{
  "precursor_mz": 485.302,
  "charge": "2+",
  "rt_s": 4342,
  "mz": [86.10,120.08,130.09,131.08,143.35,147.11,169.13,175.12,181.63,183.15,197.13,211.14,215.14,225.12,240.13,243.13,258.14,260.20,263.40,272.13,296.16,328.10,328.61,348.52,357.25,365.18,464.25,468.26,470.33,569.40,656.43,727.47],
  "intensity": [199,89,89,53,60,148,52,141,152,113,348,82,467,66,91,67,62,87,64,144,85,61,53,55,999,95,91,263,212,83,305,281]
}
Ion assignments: 147.11 [y1] | 260.20 [y2] | 357.25 [y3] | 470.33 [y4] | 569.40 [y5] | 656.43 [y6] | 727.47 [y7] | 243.13 [b2] | 130.09 [y1-NH3] | 225.12 [b2-H2O] | 296.16 [b3-H2O] | 215.14 [a2] | 183.15 [internal-IP-CO] | 211.14 [internal-IP] | 240.13 [internal-ASV-H2O] | 258.14 [internal-ASV] | 86.10 [imm L/I]
Putative peptide: ELASVIPIK - 99%
Modifications: none | Monoisotopic mass: 968.5906 Da | Explained intensity: 67% | Bond coverage: 7 of 8 | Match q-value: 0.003 | Neutral mass: 968.589 Da | Residues whose order the peaks leave open: E1-L2

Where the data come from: Sample source (organism): Arabidopsis thaliana. Experimental condition: genotype: DCS2 overexpression (YFP tag); treatment: immunoprecipitation bait DCS2 (YFP tag). Digestion was done with trypsin. The mass spectrometer used was Orbitrap Fusion, with HCD as the fragmentation method.